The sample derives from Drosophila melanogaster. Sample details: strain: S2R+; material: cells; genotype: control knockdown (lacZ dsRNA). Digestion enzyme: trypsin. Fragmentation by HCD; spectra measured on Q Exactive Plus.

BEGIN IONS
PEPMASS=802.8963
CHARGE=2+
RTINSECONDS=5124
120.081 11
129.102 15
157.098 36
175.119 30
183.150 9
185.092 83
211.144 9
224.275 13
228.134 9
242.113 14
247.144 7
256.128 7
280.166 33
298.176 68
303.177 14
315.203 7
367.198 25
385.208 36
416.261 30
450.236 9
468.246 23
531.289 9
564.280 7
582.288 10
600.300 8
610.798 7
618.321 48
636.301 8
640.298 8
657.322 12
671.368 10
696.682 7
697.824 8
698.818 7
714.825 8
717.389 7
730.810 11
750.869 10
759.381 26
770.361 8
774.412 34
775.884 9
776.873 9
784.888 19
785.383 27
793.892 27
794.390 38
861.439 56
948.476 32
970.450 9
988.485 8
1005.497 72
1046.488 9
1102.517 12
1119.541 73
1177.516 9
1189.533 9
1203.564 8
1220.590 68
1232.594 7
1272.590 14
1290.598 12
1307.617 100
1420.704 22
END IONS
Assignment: SPLSTNGSSGVSDLQR
Posterior probability: 99%
Runners-up: n/a
Monoisotopic mass: 1603.7802 Da
Fragment annotation: 1307.617 is y13, 185.092 is b2, 1119.541 is y11, 1005.497 is y10, 1220.590 is y12, 298.176 is b3, 861.439 is y8, 618.321 is y5, 794.390 is precursor-17^2+, 385.208 is b4, 157.098 is a2, 774.412 is y7, 280.166 is b3-18, 948.476 is y9, 175.119 is y1, 416.261 is y3, 793.892 is precursor-18^2+, 759.381 is y15^2+, 367.198 is b4-18, 468.246 is b5-18, 1420.704 is y14, 303.177 is y2, 657.322 is b7, 1290.598 is y13-17, 1102.517 is y11-17, 750.869 is y15-17^2+, 582.288 is b6-18, 183.150 is PL-28 internal, 1189.533 is b13, 970.450 is b11-17, 211.144 is PL internal, 531.289 is y4, 1203.564 is y12-17, 600.300 is b6, 640.298 is b7-17, 610.798 is y12^2+, 717.389 is y6